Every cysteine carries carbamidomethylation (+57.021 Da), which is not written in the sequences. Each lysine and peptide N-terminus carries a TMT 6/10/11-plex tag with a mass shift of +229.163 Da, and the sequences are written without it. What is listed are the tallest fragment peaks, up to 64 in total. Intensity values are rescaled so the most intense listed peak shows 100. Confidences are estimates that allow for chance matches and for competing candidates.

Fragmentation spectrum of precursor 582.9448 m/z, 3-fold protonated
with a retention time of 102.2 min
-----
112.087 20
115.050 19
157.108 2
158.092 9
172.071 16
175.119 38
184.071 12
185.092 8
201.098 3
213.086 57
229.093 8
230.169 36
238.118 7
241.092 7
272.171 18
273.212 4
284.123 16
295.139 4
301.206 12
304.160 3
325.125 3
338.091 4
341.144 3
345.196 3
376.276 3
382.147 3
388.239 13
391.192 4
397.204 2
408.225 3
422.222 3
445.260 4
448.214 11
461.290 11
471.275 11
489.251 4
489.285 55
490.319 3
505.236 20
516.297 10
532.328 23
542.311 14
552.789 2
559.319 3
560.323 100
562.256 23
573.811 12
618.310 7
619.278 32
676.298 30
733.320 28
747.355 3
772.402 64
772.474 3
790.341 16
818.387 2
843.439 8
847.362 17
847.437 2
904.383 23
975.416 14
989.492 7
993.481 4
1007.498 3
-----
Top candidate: ASTAPDAGGGGGGGGGSER (99%)
Formula: C65[13C]4H112N23[15N]O29; Calculated monoisotopic mass: 1745.8132 Da; Mass error: -0.3 ppm; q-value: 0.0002; Protein's organism: Chlamydomonas reinhardtii; Order taken from the database: P5-D6
Fragment matches:
112.087: R-17 immonium
115.050: int(GG)
157.108: y(1)-18
158.092: y(1)-17
172.071: int(GGG)
175.119: y(1)
185.092: int(PD-28)
213.086: int(PD)
229.093: int(GGGG)
230.169: tag ion
273.212: a(1)
284.123: int(APD)
301.206: b(1)
304.160: y(2)
341.144: int(PDAG)
388.239: b(2)
391.192: y(3)
448.214: y(4)
461.290: a(3)
471.275: b(3)-18
489.285: b(3)
505.236: y(5)
532.328: a(4)
542.311: b(4)-18
560.323: b(4)
562.256: y(6)
619.278: y(7)
676.298: y(8)
733.320: y(9)
772.402: b(6)
790.341: y(10)
843.439: b(7)
847.362: y(11)
904.383: y(12)
975.416: y(13)

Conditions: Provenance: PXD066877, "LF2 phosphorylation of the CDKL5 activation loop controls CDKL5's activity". The sample analysed here came from Chlamydomonas reinhardtii. The sample: method: TMT 6-plex, Q Exactive Plus. Cleaved with trypsin. Peptide fragmentation: HCD.